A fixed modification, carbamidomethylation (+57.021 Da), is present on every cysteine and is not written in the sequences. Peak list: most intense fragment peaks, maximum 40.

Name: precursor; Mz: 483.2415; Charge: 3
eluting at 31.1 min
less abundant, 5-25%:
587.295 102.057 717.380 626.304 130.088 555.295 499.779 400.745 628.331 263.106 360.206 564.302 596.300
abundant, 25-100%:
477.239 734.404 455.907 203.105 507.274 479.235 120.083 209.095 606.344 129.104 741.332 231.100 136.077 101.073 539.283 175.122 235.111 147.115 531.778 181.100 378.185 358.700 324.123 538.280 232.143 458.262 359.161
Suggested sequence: QGAEM(ox)DRNELLR
Match probability: 0.90
Error: +9.8 ppm
Share of listed intensity explained: 23%
Bonds covered: 5 of 11
Species: Carnobacterium divergens
Peak identities: 101.073 [a_1] | 102.057 [imm. E] | 175.122 [y_1] | 400.745 [y_6 2+] | 458.262 [y_7 2+] | 477.239 [p-H2O 3+] | 499.779 [y_8-CH4SO 2+] | 531.778 [y_8 2+] | 564.302 [y_9-CH4SO 2+] | 587.295 [y_9-H2O 2+] | 596.300 [y_9 2+]
Probably mixed in: TEQVFQGR, 2+, precursor 482.75. Ions: 231.100 [b_2] | 232.143 [y_2] | 359.161 [b_3] | 360.206 [y_3] | 507.274 [y_4] | 606.344 [y_5] | 734.404 [y_6]

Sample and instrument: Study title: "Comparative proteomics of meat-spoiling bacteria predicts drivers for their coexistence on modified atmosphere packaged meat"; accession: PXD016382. The sample: material: bacterial cells; medium: meat simulation medium; time: exponential growth phase. Cleavage enzyme: trypsin. The mass spectrometer used was Q Exactive HF-X, with HCD as the fragmentation method.